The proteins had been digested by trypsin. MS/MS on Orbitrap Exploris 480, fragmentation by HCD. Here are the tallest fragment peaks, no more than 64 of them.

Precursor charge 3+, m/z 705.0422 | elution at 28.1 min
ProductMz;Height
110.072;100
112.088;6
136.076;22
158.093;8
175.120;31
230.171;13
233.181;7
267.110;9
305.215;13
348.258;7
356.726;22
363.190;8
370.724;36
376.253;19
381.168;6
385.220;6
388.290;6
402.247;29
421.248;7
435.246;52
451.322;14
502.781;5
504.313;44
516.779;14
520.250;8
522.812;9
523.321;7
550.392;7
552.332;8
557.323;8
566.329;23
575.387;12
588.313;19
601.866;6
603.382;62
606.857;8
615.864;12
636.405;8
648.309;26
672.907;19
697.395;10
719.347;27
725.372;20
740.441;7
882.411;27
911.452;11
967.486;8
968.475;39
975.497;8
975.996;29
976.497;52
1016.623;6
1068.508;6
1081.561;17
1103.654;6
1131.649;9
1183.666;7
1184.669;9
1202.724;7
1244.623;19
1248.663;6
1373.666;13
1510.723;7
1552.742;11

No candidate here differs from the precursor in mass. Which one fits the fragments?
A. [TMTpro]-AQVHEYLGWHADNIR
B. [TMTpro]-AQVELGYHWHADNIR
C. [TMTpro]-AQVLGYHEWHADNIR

A, sequence [TMTpro]-AQVHEYLGWHADNIR. Matches (b and y ions) = 18 for A, 10 for B and 10 for C.

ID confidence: high, 99%
Marked peaks: 110.072 = Imm-H; 112.088 = Imm-R-NH3; 136.076 = Imm-Y; 158.093 = y1-NH3; 175.120 = y1; 267.110 = internal HE; 305.215 = intact tag; 348.258 = a1; 363.190 = y6 2+; 370.724 = b4 2+; 376.253 = b1; 381.168 = internal GWH; 385.220 = y3-NH3; 402.247 = y3; 435.246 = b5 2+; 504.313 = b2; 516.779 = b6 2+; 575.387 = a3; 588.313 = y5; 603.382 = b3; 725.372 = y6; 740.441 = b4; 911.452 = y7; 968.475 = y8; 1081.561 = y9; 1244.623 = y10; 1373.666 = y11; 1510.723 = y12
Probably co-isolated: [TMTpro]-VRPASSAASVYAGAGGSGSR, 3+, precursor 704.71. Ions: 520.250 = y6; 648.309 = y8; 719.347 = y9; 882.411 = y10; 1068.508 = y12; 1131.649 = b9; 1552.742 = y18